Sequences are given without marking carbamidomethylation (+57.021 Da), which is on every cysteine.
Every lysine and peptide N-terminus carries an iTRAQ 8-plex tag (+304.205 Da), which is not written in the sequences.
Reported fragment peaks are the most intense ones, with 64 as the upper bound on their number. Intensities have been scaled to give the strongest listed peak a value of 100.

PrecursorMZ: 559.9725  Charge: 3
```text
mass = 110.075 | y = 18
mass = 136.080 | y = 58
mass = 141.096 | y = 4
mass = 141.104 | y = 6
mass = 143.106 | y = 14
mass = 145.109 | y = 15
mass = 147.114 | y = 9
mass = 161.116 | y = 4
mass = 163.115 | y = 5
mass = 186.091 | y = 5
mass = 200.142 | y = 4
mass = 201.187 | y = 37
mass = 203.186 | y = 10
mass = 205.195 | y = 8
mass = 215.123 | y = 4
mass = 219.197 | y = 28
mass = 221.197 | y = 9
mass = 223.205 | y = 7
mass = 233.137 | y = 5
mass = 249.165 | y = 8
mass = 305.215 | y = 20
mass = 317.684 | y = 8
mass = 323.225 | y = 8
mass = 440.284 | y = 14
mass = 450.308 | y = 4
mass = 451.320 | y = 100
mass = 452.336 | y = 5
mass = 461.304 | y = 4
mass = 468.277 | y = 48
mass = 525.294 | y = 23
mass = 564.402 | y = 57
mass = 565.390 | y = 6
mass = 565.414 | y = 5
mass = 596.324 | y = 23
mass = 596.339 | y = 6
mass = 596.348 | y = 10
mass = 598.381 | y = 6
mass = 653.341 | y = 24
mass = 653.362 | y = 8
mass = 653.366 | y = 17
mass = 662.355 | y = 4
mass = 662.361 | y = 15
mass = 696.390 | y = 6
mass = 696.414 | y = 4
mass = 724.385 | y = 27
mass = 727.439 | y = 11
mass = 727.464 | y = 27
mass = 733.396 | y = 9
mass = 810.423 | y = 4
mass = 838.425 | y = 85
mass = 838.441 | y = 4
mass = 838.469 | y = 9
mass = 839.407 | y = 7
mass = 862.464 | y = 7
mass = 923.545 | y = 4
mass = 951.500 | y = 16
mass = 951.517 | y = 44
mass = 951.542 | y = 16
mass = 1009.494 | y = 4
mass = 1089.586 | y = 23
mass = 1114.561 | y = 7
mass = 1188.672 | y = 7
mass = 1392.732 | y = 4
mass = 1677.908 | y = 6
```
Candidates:
* YGHAFEAFK - confident
Mass error: -10.7 ppm | Share of listed intensity explained: 22% | Backbone bonds with an ion: 7 of 8 | Measured neutral mass: 1676.896 Da | Order taken from the database: F5-E6
Ion assignments:
440.284	a1
451.320	y1
468.277	b1
525.294	b2
598.381	y2
662.355	b3
733.396	b4
862.464	b5-H2O
1009.494	b6
1677.908	parent

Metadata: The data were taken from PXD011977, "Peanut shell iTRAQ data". Taxonomy: Arachis hypogaea. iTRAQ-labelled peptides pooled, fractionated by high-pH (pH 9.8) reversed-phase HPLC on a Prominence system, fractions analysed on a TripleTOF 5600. Conditions of this sample: run type: fraction series; material: shell; extract: high-pH reversed-phase peptide fraction; itraq channels: mixed treatment conditions. The proteins had been digested by trypsin. The mass spectrometer was TripleTOF 5600.